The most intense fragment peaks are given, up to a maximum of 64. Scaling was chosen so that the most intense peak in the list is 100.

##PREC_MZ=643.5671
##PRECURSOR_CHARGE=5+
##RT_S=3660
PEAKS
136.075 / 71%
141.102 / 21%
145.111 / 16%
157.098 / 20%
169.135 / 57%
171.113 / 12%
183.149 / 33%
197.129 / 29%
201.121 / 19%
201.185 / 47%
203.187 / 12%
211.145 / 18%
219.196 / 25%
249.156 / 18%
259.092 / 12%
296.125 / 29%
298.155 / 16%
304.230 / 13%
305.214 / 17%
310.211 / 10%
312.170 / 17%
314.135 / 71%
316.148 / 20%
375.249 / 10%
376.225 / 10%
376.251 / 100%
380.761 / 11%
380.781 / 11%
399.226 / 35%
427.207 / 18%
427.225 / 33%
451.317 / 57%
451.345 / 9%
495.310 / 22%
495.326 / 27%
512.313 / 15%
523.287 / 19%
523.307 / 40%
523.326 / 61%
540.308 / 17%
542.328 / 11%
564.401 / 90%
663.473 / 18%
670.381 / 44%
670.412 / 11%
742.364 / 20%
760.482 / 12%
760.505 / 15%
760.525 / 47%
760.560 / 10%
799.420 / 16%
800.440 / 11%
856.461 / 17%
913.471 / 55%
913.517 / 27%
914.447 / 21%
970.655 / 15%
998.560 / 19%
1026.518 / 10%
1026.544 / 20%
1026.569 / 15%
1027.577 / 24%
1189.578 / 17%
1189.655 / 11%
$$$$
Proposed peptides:
#1 [+304.2054]-AFFEGGIYLPTDIISDISPLPVLK[+304.2054] (confident, 99%)
Mass error: -6.4 ppm
Matched intensity: 49%
Backbone bonds with an ion: 12 of 23
Neutral mass: 3212.799 Da
Residues whose order the peaks leave open: Y8-S18, P19-L20
Assigned peaks: 376.25 b1 | 564.40 y2 | 136.08 Imm-Y | 314.14 internal PTD | 523.33 b2 | 451.32 y1 | 913.47 b6 | 760.53 y4 | 670.38 b3 | 296.13 internal PTD-H2O | 495.33 a2 | 1026.54 b7 | 316.15 internal ISD | 998.56 a7 | 663.47 y3 | 856.46 b5 | 305.21 whole tag | 799.42 b4 | 970.66 y6 | 380.76 y4 2+ | 310.21 internal LPV

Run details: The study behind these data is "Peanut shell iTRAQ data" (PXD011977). organism=Arachis hypogaea. The sample was digested using trypsin. Run on TripleTOF 5600.